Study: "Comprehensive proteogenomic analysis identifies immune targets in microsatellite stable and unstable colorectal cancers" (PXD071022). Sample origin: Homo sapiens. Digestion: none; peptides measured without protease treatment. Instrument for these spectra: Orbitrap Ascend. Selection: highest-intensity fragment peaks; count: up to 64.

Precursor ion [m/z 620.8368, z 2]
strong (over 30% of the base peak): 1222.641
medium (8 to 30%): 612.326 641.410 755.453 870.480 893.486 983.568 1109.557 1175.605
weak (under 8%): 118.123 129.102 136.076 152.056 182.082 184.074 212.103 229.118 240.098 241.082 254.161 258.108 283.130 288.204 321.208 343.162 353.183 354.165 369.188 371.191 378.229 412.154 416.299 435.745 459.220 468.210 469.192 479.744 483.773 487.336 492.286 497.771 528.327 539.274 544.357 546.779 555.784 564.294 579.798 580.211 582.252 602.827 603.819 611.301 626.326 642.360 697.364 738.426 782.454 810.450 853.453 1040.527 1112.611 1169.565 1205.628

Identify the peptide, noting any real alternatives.
QELDNPGAKRI - 99%

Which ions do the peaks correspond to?
212.10 -> internal NP; 229.12 -> internal LD; 240.10 -> b2-18; 241.08 -> b2-17; 258.11 -> b2; 288.20 -> y2; 321.21 -> y6^2; 343.16 -> internal LDN; 353.18 -> b3-18; 354.17 -> b3-17; 371.19 -> b3; 378.23 -> y7^2; 416.30 -> y3; 435.75 -> y8^2; 468.21 -> b4-18; 469.19 -> b4-17; 483.77 -> y9-17^2; 487.34 -> y4; 492.29 -> y9^2; 544.36 -> y5; 546.78 -> b10-17^2; 582.25 -> b5-18; 612.33 -> precursor-17^2; 641.41 -> y6; 738.43 -> y7-17; 755.45 -> y7; 853.45 -> y8-17; 870.48 -> y8; 983.57 -> y9; 1112.61 -> y10
Probably co-isolated: RPDEKAIM(+15.99)TY (2+, m/z 620.31): 182.08 -> y1; 254.16 -> b2; 283.13 -> y2; 369.19 -> b3; 626.33 -> b5; 697.36 -> b6; 810.45 -> b7